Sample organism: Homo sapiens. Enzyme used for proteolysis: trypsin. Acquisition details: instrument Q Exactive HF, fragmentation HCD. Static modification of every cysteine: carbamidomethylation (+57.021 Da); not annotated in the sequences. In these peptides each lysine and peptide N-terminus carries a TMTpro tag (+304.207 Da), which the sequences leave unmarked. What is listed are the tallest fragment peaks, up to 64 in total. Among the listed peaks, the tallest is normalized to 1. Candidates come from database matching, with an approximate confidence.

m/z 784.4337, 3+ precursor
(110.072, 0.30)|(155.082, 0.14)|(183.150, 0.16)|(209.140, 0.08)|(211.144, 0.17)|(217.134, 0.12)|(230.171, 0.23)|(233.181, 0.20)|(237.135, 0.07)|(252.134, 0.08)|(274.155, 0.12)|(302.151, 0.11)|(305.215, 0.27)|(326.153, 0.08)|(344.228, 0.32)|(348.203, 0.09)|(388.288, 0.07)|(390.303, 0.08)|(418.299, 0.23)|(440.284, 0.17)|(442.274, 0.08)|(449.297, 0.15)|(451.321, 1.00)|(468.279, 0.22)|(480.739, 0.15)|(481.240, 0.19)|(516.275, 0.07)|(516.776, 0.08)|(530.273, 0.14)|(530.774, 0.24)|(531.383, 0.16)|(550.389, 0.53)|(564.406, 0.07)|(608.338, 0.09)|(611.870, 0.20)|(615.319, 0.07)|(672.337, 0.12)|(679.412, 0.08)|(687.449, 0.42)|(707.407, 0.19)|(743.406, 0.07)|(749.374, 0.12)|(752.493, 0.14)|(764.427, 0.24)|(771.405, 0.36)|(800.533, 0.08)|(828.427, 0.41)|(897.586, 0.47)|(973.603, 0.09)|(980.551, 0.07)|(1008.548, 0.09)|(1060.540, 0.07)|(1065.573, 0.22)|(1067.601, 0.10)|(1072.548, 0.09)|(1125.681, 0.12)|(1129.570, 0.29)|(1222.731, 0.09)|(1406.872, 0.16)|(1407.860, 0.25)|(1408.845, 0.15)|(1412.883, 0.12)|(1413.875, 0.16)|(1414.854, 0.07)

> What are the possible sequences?
YM(ox)GVGPFGPPMPLHVK (near certain, 99%)

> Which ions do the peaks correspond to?
ion	m/z
immonium H	110.072
internal GP	155.082
internal PL-CO	183.150
internal HV-CO	209.140
internal PL	211.144
internal HV	237.135
internal GPP	252.134
internal GPF	302.151
whole tag	305.215
internal PPM	326.153
y3^2	344.228
internal PLH	348.203
a1	440.284
y5^2	449.297
y1	451.321
b1	468.279
y2	550.389
b3-CH4SO	608.338
y8^2	611.870
b2	615.319
b3	672.337
y3	687.449
b4-CH4SO	707.407
a4	743.406
b5-CH4SO	764.427
b4	771.405
y4	800.533
b5	828.427
y5	897.586
b7-CH4SO	1008.548
b8-CH4SO	1065.573
b7	1072.548
y7	1125.681
b8	1129.570
y8	1222.731

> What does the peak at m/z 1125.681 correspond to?
The ion observed at m/z 1125.681 is y7. It represents the last 7 residues (PMPLHVK), charge 1+.